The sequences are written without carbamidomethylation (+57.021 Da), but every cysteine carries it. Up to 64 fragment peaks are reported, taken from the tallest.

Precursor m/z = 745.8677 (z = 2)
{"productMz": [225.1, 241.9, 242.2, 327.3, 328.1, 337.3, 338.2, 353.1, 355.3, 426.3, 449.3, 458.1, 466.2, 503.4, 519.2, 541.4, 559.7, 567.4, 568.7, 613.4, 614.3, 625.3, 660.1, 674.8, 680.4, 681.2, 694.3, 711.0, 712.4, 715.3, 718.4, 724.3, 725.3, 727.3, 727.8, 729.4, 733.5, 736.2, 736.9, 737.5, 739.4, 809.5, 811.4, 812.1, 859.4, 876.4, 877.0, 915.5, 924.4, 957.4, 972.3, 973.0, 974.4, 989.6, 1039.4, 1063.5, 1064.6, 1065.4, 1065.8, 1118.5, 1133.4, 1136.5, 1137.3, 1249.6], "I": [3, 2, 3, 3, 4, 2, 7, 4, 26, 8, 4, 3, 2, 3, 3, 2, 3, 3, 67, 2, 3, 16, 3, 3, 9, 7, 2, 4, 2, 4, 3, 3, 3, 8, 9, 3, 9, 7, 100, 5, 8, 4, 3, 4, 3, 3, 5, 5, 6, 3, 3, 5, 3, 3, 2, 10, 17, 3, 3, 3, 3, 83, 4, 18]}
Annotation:
m/z 736.9: parent-H2O 2+
m/z 1136.5: y9
m/z 568.7: y9 2+
m/z 355.3: b3
m/z 1249.6: y10
m/z 625.3: y10 2+
m/z 680.4: y5
m/z 338.2: b3-NH3
m/z 924.4: y7
m/z 809.5: y6
m/z 974.4: b8
m/z 567.4: b5
m/z 811.4: b7
m/z 957.4: b8-NH3
m/z 225.1: b2-NH3
m/z 327.3: a3
m/z 1118.5: y9-H2O
m/z 337.3: b3-H2O
Best hit: QLLPDDEYEQLK - 0.99
PTMs: none
Theoretical neutral mass: 1489.7300 Da
Explained intensity: 64%
Backbone bonds with an ion: 6 of 11

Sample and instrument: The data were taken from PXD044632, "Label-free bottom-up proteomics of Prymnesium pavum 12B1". The sample was sourced from Prymnesium parvum. Sample conditions: strain: 12B1; material: lyophilized cell pellet; extract: tryptic peptides (urea/SDS lysate). Proteolytic enzyme: trypsin. MS/MS on Orbitrap Fusion, fragmentation by CID. Fragment m/z values are accurate only to about 0.5.